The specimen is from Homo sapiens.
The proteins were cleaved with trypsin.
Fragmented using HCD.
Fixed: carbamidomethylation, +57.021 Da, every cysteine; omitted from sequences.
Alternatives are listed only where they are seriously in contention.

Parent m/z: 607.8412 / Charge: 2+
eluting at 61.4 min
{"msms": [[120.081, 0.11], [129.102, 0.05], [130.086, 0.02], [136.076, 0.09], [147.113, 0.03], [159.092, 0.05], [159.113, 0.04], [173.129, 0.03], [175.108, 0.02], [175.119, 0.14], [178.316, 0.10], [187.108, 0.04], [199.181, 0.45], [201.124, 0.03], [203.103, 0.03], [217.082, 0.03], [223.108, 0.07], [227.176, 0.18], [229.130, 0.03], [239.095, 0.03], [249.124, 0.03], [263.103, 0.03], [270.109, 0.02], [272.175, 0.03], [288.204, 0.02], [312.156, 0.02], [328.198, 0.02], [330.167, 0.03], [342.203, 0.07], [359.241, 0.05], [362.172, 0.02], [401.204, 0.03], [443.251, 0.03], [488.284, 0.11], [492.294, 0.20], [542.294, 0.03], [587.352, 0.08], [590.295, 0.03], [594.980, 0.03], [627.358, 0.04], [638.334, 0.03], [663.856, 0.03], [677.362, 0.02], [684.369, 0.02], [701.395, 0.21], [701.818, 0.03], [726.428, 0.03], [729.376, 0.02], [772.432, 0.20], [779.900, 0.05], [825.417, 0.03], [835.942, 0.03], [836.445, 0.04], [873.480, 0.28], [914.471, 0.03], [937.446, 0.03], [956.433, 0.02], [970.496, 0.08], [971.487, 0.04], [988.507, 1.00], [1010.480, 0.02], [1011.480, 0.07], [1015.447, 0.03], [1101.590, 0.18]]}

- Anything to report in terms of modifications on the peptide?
  No modification to report.

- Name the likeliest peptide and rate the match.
  ILDTANVEALR (99%)

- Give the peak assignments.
  m/z 988.507: y9
m/z 199.181: a2
m/z 873.480: y8
m/z 701.395: y6
m/z 772.432: y7
m/z 227.176: b2
m/z 1101.590: y10
m/z 175.119: y1
m/z 488.284: y4
m/z 587.352: y5
m/z 970.496: y9-H2O
m/z 342.203: b3
m/z 359.241: y3
m/z 971.487: y9-NH3
m/z 217.082: int. DT
m/z 401.204: int. LDTA
m/z 542.294: y10-H2O²⁺
m/z 330.167: int. LDT
m/z 443.251: b4
m/z 312.156: int. LDT-H2O
m/z 288.204: y2
m/z 684.369: y6-NH3

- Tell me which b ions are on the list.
  b2, b3 and b4.